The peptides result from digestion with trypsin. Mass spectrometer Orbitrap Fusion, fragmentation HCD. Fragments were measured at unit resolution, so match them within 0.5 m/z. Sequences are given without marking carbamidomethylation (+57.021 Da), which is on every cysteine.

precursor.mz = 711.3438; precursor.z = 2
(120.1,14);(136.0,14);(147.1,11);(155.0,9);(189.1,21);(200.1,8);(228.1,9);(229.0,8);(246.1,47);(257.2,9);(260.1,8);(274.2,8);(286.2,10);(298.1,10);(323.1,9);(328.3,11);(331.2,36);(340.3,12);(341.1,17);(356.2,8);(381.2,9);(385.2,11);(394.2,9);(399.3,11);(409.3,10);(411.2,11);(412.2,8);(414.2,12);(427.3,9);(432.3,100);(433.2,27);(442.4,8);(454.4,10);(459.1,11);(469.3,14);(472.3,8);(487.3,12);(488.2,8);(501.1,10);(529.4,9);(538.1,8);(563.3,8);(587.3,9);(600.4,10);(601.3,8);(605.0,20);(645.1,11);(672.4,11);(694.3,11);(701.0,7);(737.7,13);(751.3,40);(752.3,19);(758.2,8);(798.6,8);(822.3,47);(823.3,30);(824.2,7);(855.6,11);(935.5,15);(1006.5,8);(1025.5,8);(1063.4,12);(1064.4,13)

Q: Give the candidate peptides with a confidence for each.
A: MGGLGALAGMMPGMK (0.99)

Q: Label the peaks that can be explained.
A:
- 147.1: y1
- 432.3: y4
- 563.3: y5
- 694.3: y6
- 751.3: y7
- 822.3: y8
- 935.5: y9
- 1006.5: y10
- 1063.4: y11
- 189.1: b2
- 246.1: b3
- 487.3: b6
- 600.4: b7
- 260.1: y2-H2O
- 414.2: y4-H2O
- 228.1: b3-H2O
- 341.1: b4-H2O
- 469.3: b6-H2O
- 331.2: a4
- 433.2: y4 isotope
- 752.3: y7 isotope
- 823.3: y8 isotope

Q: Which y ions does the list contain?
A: y1, y4, y5, y6, y7, y8, y9, y10 and y11.

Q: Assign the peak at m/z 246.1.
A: You are looking at b3 at m/z 246.1, which corresponds to the first 3 residues (MGG), charge 1+.